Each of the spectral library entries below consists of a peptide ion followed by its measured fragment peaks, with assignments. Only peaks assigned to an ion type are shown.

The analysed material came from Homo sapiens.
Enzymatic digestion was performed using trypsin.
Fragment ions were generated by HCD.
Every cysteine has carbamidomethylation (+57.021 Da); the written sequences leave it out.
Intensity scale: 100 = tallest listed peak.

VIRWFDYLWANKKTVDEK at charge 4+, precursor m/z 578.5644
[120.081,100] immonium F
[129.103,48] y1-H2O
[130.086,12] y1-NH3
[136.076,76] immonium Y
[147.113,21] y1
[159.092,83] immonium W
[185.165,37] a2
[187.087,13] y3-H2O²⁺
[201.124,27] TV internal
[213.160,15] b2
[235.108,15] FD-CO internal
[258.146,55] y2-H2O
[263.103,13] FD internal
[276.156,52] y2
[516.791,26] y9²⁺
[591.302,19] y5
[601.322,15] y10-NH3²⁺
[605.281,20] RWFD internal
[609.829,100] y10²⁺
[666.368,50] y11²⁺
[700.355,22] y16³⁺
[702.406,11] b5
[719.392,24] y6
[817.436,89] b6
[943.507,21] y8-H2O
[980.505,57] b7
[1032.576,17] y9
[1093.593,22] b8
How sure: almost certain, 99%

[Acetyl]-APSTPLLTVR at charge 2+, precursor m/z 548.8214
[157.097,7] PS-CO internal
[167.081,17] PS-H2O internal
[175.119,10] y1
[183.149,2] PL-CO internal
[185.092,10] PS internal
[201.123,3] TV internal
[211.108,4] b2
[211.143,2] PL internal
[215.139,3] LT internal
[268.129,36] PST-H2O internal
[270.145,2] a3
[274.187,3] y2
[280.129,6] b3-H2O
[286.139,8] PST internal
[298.139,10] b3
[349.731,13] y6²⁺
[375.235,7] y3
[381.175,4] b4-H2O
[391.249,33] y7-H2O²⁺
[400.255,5] y7²⁺
[488.319,12] y4
[492.296,16] y9²⁺
[601.403,9] y5
[681.432,3] y6-NH3
[698.455,100] y6
[799.503,21] y7
[886.534,29] y8
[983.592,3] y9
How sure: almost certain, 99%

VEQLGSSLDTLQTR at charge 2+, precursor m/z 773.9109
[175.120,15] y1
[197.130,7] TL-H2O internal
[201.124,30] a2
[214.156,9] QL-CO internal
[215.141,4] TL internal
[229.119,30] b2
[240.099,9] EQ-H2O internal
[240.136,4] LGS-H2O internal
[242.150,9] QL internal
[258.109,12] EQ internal
[258.147,2] LGS internal
[276.168,12] y2
[329.183,6] a3
[353.184,6] EQL-H2O internal
[357.178,62] b3
[371.193,3] EQL internal
[404.226,12] y3
[442.268,6] a4
[470.262,7] b4
[517.311,10] y4
[618.358,28] y5
[650.849,19] y12-H2O²⁺
[716.355,4] y6-NH3
[733.387,35] y6
[846.468,16] y7
[933.500,31] y8
[1020.536,29] y9
[1059.541,10] y10-H2O
[1077.557,100] y10
[1172.631,5] y11-H2O
[1190.644,37] y11
[1301.683,7] y12-NH3
[1318.711,5] y12
[1319.717,6] y12+i
How sure: almost certain, 99%